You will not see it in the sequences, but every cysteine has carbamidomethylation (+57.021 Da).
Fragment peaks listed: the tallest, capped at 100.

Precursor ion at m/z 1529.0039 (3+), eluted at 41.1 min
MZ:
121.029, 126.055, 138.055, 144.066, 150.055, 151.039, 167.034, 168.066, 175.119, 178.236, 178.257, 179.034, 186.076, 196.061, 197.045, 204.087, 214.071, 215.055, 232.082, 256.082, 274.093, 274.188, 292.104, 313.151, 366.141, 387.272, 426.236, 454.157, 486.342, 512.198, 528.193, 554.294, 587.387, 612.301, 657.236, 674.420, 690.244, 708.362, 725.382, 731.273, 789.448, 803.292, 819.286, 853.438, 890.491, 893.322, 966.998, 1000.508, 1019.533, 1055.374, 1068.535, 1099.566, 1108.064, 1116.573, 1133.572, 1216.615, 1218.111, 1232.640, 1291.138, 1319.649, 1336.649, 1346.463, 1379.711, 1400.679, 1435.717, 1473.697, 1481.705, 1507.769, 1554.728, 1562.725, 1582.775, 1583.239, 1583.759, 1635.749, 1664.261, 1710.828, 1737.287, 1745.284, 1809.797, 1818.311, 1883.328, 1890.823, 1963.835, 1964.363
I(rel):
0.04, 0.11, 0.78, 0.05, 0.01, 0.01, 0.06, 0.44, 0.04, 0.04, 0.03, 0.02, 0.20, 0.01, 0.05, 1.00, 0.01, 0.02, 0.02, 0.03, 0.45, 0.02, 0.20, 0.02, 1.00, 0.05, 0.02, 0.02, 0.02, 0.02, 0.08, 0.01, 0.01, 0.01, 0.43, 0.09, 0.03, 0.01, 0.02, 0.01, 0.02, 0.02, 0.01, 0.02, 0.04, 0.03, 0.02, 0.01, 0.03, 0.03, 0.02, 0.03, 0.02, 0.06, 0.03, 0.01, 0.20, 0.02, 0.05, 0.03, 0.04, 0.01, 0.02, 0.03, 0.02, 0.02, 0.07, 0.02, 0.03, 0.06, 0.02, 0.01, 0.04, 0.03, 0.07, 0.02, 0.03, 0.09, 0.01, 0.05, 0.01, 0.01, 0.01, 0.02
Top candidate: LDAPTNLQFVN[Glycan:HexNAc4Hex5Fuc1NeuAc2]ETDSTVLVR isolated at M+2
Reliability: 0.90
Mods: an N-glycan of composition HexNAc4Hex5Fuc1NeuAc2 on N11
Elemental formula: C187H304N32O99
Share of listed intensity explained: 82%
Cleavages seen: 15 of 19
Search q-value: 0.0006
Neutral mass: 4583.990 Da (M+2 peak)
Order taken from the database: L1-A3, P4-N6
Peak annotations:
mz,ion
175.119,y1
274.188,y2
387.272,y3
486.342,y4
587.387,y5
674.420,y6
789.448,y7
890.491,y8
1019.533,y9
1133.572,y10
1232.640,y11
1379.711,y12
1507.769,y13
966.998,y17^2+
612.301,b6
725.382,b7
853.438,b8
1000.508,b9
1099.566,b10
1116.573,y10-17
708.362,b7-17
138.055,oxonium HexNAc fragment
144.066,oxonium HexNAc fragment
168.066,oxonium HexNAc-2H2O
186.076,oxonium HexNAc-H2O
204.087,oxonium HexNAc
274.093,oxonium NeuAc-H2O
292.104,oxonium NeuAc
366.141,oxonium HexHexNAc
512.198,oxonium HexHexNAcFuc
528.193,oxonium Hex2HexNAc
657.236,oxonium HexHexNAcNeuAc
1218.111,Y1^2+
1291.138,Y1+Fuc^2+
1319.649,Y2^2+
1400.679,Y3^2+
1481.705,Y4^2+
1562.725,Y5^2+
313.151,internal PTN
426.236,internal PTNL
554.294,internal PTNLQ

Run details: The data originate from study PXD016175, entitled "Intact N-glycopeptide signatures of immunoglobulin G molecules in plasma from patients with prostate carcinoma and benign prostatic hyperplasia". Taxon: Homo sapiens. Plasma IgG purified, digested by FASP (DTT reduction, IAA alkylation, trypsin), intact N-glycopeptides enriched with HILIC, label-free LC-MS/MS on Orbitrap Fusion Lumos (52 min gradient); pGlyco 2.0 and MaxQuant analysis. Conditions of this sample: material: blood plasma, purified IgG; clinical group: benign prostatic hyperplasia; extract: HILIC N-glycopeptide enrichment. Proteins were proteolysed with trypsin. Instrument used: Orbitrap Fusion Lumos. Fragmentation used: HCD.